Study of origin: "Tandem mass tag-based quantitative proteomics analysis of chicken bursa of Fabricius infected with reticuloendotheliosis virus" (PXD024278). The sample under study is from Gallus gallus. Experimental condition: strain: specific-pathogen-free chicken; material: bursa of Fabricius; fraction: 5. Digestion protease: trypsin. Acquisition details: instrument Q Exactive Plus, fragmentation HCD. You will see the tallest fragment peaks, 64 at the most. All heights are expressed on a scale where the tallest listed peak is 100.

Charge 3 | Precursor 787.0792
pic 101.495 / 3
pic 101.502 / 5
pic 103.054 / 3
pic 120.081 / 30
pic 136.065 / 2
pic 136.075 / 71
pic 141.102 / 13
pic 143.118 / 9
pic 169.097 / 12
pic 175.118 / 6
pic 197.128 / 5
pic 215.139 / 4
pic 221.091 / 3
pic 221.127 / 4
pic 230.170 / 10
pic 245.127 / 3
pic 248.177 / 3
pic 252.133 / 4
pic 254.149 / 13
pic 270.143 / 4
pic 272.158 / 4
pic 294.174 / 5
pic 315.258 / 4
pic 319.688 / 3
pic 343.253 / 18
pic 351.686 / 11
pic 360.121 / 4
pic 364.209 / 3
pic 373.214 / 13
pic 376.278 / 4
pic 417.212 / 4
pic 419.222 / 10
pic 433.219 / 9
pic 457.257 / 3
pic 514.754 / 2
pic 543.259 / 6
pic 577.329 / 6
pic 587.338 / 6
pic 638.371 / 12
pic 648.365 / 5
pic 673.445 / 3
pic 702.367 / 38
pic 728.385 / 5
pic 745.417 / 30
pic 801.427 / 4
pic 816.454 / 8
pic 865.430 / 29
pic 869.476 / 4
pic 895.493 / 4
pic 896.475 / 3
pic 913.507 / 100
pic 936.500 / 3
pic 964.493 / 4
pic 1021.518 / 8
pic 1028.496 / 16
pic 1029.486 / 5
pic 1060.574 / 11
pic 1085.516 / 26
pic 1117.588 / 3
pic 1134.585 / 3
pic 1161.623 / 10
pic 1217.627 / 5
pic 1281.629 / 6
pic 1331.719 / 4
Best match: (tmt)-LPM(ox)DYYGITFPAPATLTSR
Match confidence: 99%
Share of listed intensity explained: 84%; Bonds covered: 14 of 18; Observed mass: 2358.216 Da
Peak labels: 120.081 imm. F, 136.075 imm. Y, 141.102 int PA-CO, 169.097 int PA, 175.118 y1, 197.128 int IT-H2O, 215.139 int IT, 221.091 int YG, 230.170 cleaved tag, 245.127 y2-NH3, 252.133 int PAT-H2O, 254.149 int GIT-H2O, 270.143 int PAT, 272.158 int GIT, 315.258 a1, 343.253 b1, 360.121 int PM(ox)D, 364.209 y7-H2O^2, 373.214 y7^2, 417.212 int TFPA, 457.257 y9^2, 577.329 y5, 587.338 b3, 638.371 b4-CH4SO, 648.365 y6, 702.367 b4, 728.385 y7-NH3, 745.417 y7, 801.427 b5-CH4SO, 816.454 y8, 865.430 b5, 895.493 y9-H2O, 896.475 y9-NH3, 913.507 y9, 964.493 b6-CH4SO, 1021.518 b7-CH4SO, 1028.496 b6, 1060.574 y10, 1085.516 b7, 1161.623 y11, 1281.629 b9-H2O, 1331.719 y13